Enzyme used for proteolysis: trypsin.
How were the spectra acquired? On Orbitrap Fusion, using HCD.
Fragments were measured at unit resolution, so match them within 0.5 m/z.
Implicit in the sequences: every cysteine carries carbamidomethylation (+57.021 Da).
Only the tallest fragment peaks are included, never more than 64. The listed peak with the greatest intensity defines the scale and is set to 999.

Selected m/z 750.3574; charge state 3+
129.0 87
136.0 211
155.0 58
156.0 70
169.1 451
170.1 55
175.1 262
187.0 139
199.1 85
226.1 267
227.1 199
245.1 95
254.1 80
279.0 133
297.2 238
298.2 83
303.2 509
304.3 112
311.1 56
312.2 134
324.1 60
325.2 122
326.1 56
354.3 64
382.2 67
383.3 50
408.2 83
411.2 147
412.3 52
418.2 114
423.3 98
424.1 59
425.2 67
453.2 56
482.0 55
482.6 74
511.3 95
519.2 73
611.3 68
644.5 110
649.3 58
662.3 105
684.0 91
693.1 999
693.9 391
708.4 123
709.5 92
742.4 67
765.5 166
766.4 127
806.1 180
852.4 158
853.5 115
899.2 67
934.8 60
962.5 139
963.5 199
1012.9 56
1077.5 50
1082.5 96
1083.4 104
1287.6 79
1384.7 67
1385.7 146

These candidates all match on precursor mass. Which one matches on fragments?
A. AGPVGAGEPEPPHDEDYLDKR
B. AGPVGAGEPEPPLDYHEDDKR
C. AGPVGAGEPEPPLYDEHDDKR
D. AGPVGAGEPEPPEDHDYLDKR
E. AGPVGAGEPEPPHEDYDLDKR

Candidate B.

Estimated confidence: 0.99
Matched peaks:
ion	m/z
y(11)++	693.1
y(2)	303.2
b(3)	226.1
y(1)	175.1
a(4)	297.2
imm(Y)	136.0
y(13)++	806.1
b(11) or y(7)	962.5
a(9)	708.4
b(4)	325.2
y(3)	418.2
b(14)++ or y(10)++	644.5
y(5)	662.3
y(11)-H2O++	684.0
b(2)	129.0
a(8)	611.3
b(5)	382.2
y(15)++	899.2
y(11)	1384.7
a(5)	354.3
y(16)++	934.8
b(6)	453.2
y(8)	1077.5